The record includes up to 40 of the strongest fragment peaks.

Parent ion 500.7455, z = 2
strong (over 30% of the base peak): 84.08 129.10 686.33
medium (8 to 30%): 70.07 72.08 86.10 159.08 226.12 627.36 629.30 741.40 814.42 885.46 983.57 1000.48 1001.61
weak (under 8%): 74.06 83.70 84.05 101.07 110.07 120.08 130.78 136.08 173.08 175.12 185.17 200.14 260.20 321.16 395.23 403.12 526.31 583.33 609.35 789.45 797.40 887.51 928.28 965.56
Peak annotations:
y6: 686.33
Imm-K-17: 84.08
y7: 814.42
p: 1000.48
y5: 629.30
y8: 885.46
a2: 159.08
y7-17: 797.40
Imm-Y: 136.08
y1: 175.12
Imm-F: 120.08
y2-17: 321.16
Candidates, best first:
- DAKGGSFYR	99%
PTMs: none; Precursor error: -0.9 ppm; Bonds covered: 5 of 8; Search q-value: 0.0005; From protein: E3 ubiquitin-protein ligase MIB1 (MIB1, Q86YT6); Location: 220-228; Precursor neutral mass: 999.476 Da; Order not fixed by the main ion series: G5-Y8

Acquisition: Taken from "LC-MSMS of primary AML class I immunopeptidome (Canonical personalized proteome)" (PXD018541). Material from Homo sapiens was analysed. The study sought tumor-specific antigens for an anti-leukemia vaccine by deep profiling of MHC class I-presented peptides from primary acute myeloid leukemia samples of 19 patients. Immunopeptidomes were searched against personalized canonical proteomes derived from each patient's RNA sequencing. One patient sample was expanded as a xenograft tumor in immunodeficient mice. About 98 million thawed leukemic blasts were snap-frozen. MHC class I peptides were immunopurified and analysed by label-free LC-MS/MS on a Q Exactive HF, mostly in two technical replicates per sample. Sample conditions: material: leukemic blasts; clinical group: acute myeloid leukemia; extract: MHC class I peptides. These peptides were analyzed without prior protease digestion. Instrument of acquisition: Q Exactive HF.